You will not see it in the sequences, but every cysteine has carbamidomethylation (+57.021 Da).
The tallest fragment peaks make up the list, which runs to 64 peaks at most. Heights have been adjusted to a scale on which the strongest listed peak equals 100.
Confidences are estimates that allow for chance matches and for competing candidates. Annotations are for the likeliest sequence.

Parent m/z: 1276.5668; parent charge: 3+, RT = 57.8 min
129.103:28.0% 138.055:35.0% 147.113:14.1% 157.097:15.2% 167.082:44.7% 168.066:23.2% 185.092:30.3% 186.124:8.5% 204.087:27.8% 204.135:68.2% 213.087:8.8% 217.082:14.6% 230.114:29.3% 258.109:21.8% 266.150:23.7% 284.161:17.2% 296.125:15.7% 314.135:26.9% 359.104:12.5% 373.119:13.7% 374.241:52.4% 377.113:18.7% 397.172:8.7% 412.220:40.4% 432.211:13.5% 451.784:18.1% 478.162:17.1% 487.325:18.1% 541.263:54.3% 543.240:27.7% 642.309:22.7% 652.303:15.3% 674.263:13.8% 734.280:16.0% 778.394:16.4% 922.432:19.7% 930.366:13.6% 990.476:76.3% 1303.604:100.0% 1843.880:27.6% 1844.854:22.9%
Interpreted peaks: 147.113 (y1 +K), 204.135 (y2 +G), 374.241 (y4 +GI), 487.325 (y5 +L), 778.394 (y7 +CM), 990.476 (y9 +PD), 1303.604 (y12 +PSE), 652.303 (y12++), 922.432 (y17++), 377.113 (b3 +CSE), 478.162 (b4 +T), 734.280 (b6 +QQ), 129.103 (y1-H2O), 186.124 (y2-H2O), 359.104 (b3-H2O), 157.097 (int. SP-CO), 167.082 (int. SP-H2O), 185.092 (int. SP), 213.087 (int. PD), 217.082 (int. SE), 230.114 (int. TQ), 258.109 (int. QE), 266.150 (int. VPS-H2O), 284.161 (int. VPS), 296.125 (int. PTD-H2O), 314.135 (int. PTD), 373.119 (int. PDC), 412.220 (int. QVPS), 541.263 (int. PSVQE), 543.240 (int. PTDTQ), 642.309 (int. PTDTQV), 674.263 (int. PDCMLG)
ID: CSETQQSFSNSSPTDTQVPSVQEPSEPDCMLGIGK
Reliability: 0.90
Modifications: only the fixed ones
Calculated monoisotopic mass: 3826.6608 Da
Explained intensity: 83%
Cleavages seen: 11 of 34
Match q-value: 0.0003
From protein: Plasminogen (PLG, A0A9L0SQ87)
Observed mass: 3826.679 Da
Residues the ladder does not order: C1-E3, S7-V18, P19-E23, P24-E26, P27-D28, C29-M30, G32-I33

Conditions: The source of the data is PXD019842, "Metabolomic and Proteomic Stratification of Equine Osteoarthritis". Source organism: Equus caballus. Sample conditions: material: synovial fluid; extract: ProteoMiner depleted. Proteolytic enzyme: trypsin. Source instrument: Q Exactive.